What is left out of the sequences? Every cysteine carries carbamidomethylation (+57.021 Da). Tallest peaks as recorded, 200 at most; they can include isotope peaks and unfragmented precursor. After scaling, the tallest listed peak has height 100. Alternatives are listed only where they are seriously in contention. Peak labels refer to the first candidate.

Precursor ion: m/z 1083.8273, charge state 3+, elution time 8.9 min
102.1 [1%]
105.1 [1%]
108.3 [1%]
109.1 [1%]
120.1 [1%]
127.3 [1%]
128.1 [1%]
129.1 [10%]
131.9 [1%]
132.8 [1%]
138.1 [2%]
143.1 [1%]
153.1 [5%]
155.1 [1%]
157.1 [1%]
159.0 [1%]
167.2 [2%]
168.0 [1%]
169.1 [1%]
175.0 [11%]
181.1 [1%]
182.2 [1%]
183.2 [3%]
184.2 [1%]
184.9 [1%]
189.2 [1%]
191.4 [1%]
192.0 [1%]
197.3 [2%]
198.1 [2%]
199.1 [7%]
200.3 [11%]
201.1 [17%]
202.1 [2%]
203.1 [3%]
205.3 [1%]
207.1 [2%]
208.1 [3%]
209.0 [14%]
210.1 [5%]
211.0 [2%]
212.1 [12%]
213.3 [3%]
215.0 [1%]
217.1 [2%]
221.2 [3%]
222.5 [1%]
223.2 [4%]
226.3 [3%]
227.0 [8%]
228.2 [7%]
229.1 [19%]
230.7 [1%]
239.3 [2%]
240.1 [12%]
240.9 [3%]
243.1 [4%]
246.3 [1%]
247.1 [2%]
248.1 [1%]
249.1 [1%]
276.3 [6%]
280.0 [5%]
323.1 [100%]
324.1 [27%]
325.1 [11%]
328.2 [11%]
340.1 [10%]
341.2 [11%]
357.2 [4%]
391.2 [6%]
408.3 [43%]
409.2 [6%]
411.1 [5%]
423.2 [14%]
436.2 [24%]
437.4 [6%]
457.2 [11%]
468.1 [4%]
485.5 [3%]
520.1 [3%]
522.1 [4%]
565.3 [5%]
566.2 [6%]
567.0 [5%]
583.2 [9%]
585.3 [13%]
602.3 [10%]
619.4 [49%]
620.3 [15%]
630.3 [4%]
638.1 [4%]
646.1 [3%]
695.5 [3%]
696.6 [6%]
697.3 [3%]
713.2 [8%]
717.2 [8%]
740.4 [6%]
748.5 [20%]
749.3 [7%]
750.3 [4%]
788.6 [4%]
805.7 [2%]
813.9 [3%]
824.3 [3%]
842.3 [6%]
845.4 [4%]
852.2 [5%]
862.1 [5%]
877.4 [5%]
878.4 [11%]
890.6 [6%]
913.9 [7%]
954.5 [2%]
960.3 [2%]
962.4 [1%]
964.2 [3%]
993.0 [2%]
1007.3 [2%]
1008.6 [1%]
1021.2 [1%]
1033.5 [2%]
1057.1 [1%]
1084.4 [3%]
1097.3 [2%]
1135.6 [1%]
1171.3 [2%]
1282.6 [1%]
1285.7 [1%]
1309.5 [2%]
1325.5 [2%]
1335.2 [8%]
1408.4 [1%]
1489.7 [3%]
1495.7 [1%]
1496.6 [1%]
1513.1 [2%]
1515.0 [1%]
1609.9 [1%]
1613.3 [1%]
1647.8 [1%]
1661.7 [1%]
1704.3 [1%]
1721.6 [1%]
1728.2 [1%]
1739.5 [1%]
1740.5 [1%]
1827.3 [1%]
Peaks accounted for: 175.0 -> y1; 276.3 -> y2; 423.2 -> y3; 212.1 -> y3²⁺; 522.1 -> y4; 619.4 -> y5; 877.4 -> y7; 227.0 -> b2; 341.2 -> b3; 583.2 -> b5; 878.4 -> b15²⁺; 602.3 -> y5-NH3; 209.0 -> b2-H2O; 323.1 -> b3-H2O; 436.2 -> b4-H2O; 565.3 -> b5-H2O; 566.2 -> b5-NH3; 199.1 -> a2; 748.5 -> y6 or y12²⁺; 437.4 -> b4-H2O iso1; 620.3 -> y5 iso1
Proposed sequence: EPNLEPMVEKQESENSCNKEEEPVFTR
Certainty: firm, 98%
Lower-ranked matches: none close
PTMs: only the fixed ones
Chemical formula: C135H213N37O52S2
Calculated mass: 3248.4602 Da
Precursor mass error: -0.0 ppm
Bonds covered: 10 of 26
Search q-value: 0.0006

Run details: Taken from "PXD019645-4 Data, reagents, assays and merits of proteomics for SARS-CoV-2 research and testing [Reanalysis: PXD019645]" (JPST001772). Protease for the digest: trypsin. Mass spectrometer used: Orbitrap Fusion Lumos. Fragment tolerance: 0.5 m/z.